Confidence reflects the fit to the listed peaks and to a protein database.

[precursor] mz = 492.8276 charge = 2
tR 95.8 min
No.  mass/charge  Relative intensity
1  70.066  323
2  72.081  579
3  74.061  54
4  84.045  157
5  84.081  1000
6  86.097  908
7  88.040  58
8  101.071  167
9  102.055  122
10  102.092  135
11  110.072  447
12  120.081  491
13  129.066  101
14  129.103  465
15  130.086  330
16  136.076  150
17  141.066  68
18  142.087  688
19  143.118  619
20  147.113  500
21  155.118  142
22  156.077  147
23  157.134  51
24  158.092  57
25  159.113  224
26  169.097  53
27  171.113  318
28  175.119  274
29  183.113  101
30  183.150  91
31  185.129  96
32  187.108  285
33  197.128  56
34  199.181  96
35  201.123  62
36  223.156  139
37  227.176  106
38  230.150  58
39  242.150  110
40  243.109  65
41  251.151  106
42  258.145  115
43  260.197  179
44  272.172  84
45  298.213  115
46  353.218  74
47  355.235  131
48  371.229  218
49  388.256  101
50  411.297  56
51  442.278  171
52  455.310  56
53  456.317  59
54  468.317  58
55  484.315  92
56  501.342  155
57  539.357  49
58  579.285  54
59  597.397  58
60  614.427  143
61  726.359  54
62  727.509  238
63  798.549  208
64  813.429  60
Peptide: K[+58.0055]ALLLQLK, moderate
Peak identities:
147.113 → y1
260.197 → y2
388.256 → y3
501.342 → y4
614.427 → y5
727.509 → y6
798.549 → y7
258.145 → b2
371.229 → b3
484.315 → b4
597.397 → b5
129.103 → y1-H2O
130.086 → y1-NH3
353.218 → b3-H2O
159.113 → a1
230.150 → a2
456.317 → a4
298.213 → internal ALL
355.235 → internal LLQ
411.297 → internal ALLL
468.317 → internal LLLQ
84.045 → imm(Q-NH3)
84.081 → imm(K-NH3)
86.097 → imm(L/I)
101.071 → imm(Q)

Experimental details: Species in the dataset: Caenorhabditis elegans and Homo sapiens. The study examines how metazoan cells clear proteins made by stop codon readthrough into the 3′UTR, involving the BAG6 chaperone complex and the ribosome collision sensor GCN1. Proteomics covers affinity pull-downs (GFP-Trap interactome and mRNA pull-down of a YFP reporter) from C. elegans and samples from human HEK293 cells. The proteins had been digested by trypsin. Fragmentation was carried out by HCD, with Q Exactive HF as the instrument.